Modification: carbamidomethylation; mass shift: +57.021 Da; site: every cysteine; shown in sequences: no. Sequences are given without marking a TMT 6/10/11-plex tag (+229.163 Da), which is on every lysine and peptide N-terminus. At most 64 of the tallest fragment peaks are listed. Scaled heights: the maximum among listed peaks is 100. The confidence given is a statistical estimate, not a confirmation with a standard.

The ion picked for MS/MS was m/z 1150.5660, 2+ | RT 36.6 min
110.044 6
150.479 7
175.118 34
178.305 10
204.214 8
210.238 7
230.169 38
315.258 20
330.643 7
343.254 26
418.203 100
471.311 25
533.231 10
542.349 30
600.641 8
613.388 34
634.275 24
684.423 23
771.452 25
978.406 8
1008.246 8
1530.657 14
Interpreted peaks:
175.118	y1 +R
418.203	y4 +AGD
533.231	y5 +N(+0.98)
634.275	y6 +T
978.406	y10
343.254	b1 +I
471.311	b2 +Q
542.349	b3 +A
613.388	b4 +A
684.423	b5 +A
771.452	b6 +S
315.258	a1
230.169	whole tag
Candidate peptides:
1) IQAAASPPANATAASDTN(+0.98)AGDR | 99%
Modifications: deamidation on N18
Chemical formula: C91[13C]4H155N28[15N]O37
Precursor error: -3.0 ppm
Matched intensity: 84%
Bond coverage: 11 of 21
Source protein: Glycogen synthase kinase-3 beta (Gsk3b, Q9WV60)
Taxon: Mus musculus
Observed mass: 2299.117 Da
Order not fixed by the main ion series: P7-T12, A13-D16, A19-D21

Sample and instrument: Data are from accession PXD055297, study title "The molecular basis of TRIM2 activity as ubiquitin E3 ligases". Species listed for the study: Homo sapiens and Mus musculus. Sample conditions: method: TMT isobaric labelling, high pH reversed-phase fractionation, nanoLC-MS/MS DDA; fraction: fraction 7. Protease: trypsin. Ion dissociation was performed by HCD.